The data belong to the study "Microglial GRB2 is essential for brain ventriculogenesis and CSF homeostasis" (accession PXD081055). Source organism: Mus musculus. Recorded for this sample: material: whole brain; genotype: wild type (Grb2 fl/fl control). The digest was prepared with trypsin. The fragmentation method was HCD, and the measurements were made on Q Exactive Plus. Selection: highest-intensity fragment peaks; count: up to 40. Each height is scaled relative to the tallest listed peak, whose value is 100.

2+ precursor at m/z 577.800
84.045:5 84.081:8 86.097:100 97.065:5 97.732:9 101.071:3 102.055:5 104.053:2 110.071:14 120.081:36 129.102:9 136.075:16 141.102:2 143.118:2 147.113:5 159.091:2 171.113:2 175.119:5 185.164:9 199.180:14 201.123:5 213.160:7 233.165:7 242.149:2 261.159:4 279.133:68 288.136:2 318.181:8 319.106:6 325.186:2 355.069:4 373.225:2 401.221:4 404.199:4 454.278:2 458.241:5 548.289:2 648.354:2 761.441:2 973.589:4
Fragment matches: 279.133 y2 +PY, 261.159 b2 +LF, 318.181 b3 +G, 548.289 b5 +MV, 233.165 a2, 143.118 int. LG-CO, 171.113 int. LG, 185.164 int. VL-CO, 213.160 int. VL, 288.136 int. GMV, 401.221 int. GMVL, 86.097 imm L/I, 104.053 imm M, 120.081 imm F, 136.075 imm Y
First choice: LFGMVLGSAPY
Est. probability: 35%
Close rivals: none close